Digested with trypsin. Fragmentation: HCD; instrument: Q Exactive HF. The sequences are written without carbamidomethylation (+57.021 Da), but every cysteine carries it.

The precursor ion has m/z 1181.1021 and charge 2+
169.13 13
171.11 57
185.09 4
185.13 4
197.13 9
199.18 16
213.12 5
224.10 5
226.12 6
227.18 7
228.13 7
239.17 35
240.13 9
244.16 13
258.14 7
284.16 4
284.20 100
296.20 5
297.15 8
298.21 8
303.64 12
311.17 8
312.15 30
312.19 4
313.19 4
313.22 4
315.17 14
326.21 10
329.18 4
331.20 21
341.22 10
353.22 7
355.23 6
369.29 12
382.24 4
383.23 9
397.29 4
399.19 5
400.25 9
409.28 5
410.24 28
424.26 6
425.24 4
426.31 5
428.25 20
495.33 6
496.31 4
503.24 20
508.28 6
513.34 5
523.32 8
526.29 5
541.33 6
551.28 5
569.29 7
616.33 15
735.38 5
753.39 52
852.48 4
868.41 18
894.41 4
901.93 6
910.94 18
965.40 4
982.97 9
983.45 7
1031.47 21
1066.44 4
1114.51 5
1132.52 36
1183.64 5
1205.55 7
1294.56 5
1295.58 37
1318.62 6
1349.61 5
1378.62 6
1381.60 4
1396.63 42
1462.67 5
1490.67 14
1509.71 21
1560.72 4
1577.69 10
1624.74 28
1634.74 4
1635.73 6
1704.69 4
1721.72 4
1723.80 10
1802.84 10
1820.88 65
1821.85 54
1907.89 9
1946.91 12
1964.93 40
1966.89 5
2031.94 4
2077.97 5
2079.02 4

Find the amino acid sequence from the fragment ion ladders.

Precursor (2+) at m/z 1181.1021: neutral mass 2360.190 Da.

y series read C-terminus first; origin at water plus a proton (19.018):
y2 244.16: +225.14 = a gap that may be K + P (this step gives no order)
y3 331.20: +87.04 = S
y5 503.24: +172.04 = a gap that may be D + G (this step gives no order)
y6 616.33: +113.09 = L/I
y7 753.39: +137.06 = H
y8 868.41: +115.02 = D
y9 1031.47: +163.06 = Y
y10 1132.52: +101.05 = T
y11 1295.58: +163.06 = Y
y12 1396.63: +101.05 = T
y13 1509.71: +113.08 = L/I
y14 1624.74: +115.03 = D
y15 1723.80: +99.06 = V
y17 1907.89: +184.09 = a gap that may be P + S (this step gives no order)
y18 1964.93: +57.04 = G
Remainder from the last y ion to MH+: 396.27 = a gap (residues unknown)

b series, read from the N-terminus, beginning at a proton (1.007):
b2 171.11: +170.10 = a gap that may be A + V, or G + L/I (this step gives no order)
b3 284.20: +113.09 = L/I
b4 397.29: +113.09 = L/I
b6 541.33: +144.04 = a gap that may be G + S (this step gives no order)
b(n) 852.48: +311.15 = a gap (residues unknown)

b 541.33 plus y 1907.89 differs from the neutral mass plus two protons by 87.02 = S
b 541.33 plus y 1723.80 differs from the neutral mass plus two protons by 97.07 = P

The steps fix {170.10}LLGSPVDLTYTYDHL{172.04}S{225.14}, where a mass stands for residues that they leave open. I and L are not distinguished.

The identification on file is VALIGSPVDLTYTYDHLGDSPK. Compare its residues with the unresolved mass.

170.10 = VA (calculated 170.106)
172.04 = GD (calculated 172.048)
225.14 = PK (calculated 225.148)
Its calculated mass is 2360.190 Da, and the precursor gives 2360.190.

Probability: 99%
Peaks accounted for: b3 = 284.20 | y16 = 1820.88 | b2 = 171.11 | y7 = 753.39 | y12 = 1396.63 | y18 = 1964.93 | y11 = 1295.58 | y10 = 1132.52 | internal PVD = 312.15 | y14 = 1624.74 | y9 = 1031.47 | y3 = 331.20 | y13 = 1509.71 | y5 = 503.24 | y16(2+) = 910.94 | y8 = 868.41 | internal LI-28 = 199.18 | y6 = 616.33 | internal PV-28 = 169.13 | y2 = 244.16 | a4 = 369.29 | y18-18 = 1946.91 | y15 = 1723.80 | y16-18 = 1802.84 | internal PV = 197.13 | y17 = 1907.89 | internal IGS-18 = 240.13 | y18(2+) = 982.97 | b6-18 = 523.32 | internal ALI = 298.21 | internal IGS = 258.14 | internal LI = 227.18 | y12-18 = 1378.62 | internal ALIG = 355.23 | y16-18(2+) = 901.93 | b6 = 541.33 | internal SPVD = 399.19 | internal PVDLT = 526.29 | a6 = 513.34 | y10-18 = 1114.51 | y7-18 = 735.38 | b4 = 397.29 | b9 = 852.48 | internal PVDL = 425.24 | internal SP = 185.09 | y3-18 = 313.19 | internal AL = 185.13